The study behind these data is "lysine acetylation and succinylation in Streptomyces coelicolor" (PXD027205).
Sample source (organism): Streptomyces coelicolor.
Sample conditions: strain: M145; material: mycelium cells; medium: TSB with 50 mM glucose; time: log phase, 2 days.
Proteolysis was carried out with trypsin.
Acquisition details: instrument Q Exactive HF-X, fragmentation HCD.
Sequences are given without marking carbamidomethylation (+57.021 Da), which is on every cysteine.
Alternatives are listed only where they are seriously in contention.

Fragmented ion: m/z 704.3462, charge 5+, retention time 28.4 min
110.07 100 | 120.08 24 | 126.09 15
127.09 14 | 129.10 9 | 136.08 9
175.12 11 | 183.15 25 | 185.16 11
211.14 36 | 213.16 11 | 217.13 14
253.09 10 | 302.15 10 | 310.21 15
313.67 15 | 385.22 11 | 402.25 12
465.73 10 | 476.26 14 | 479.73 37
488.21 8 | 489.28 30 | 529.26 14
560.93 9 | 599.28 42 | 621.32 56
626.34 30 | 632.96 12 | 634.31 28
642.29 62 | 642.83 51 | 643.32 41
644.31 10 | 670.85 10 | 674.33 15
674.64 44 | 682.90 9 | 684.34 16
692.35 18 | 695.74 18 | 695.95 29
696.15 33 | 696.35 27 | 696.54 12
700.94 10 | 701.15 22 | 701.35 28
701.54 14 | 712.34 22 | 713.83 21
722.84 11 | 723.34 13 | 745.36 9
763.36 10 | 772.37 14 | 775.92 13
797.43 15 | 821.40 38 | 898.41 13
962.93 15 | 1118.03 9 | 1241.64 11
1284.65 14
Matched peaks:
ion	m/z
H immonium	110.07
F immonium	120.08
b2-17^2	127.09
y1	175.12
PI-28 internal	183.15
IV-28 internal	185.16
PI internal	211.14
IV internal	213.16
HD internal	253.09
PFG internal	302.15
PIV internal	310.21
y6^2	313.67
b3	385.22
y4	402.25
b8^2	479.73
PFGGE internal	488.21
y5	489.28
b9^2	529.26
b15^3	560.93
b16^3	599.28
y6	626.34
y12-17^2	634.31
b17^3	642.29
y12^2	642.83
b6	674.33
b18^3	674.64
y13^2	692.35
precursor-17^5	700.94
precursor-17^5 13C	701.15
precursor-17^5 13C2	701.35
b19^3	712.34
b13-18^2	713.83
b13^2	722.84
b13^2 13C	723.34
b20^3	745.36
b14-18^2	763.36
b14^2	772.37
y7	797.43
b7	821.40
b16^2	898.41
b17^2	962.93
y12	1284.65
Putative IDs:
- RIDTGMFHVNDGTVHDEPIVPFGGEK[+43.0058]HSGLGR: 40%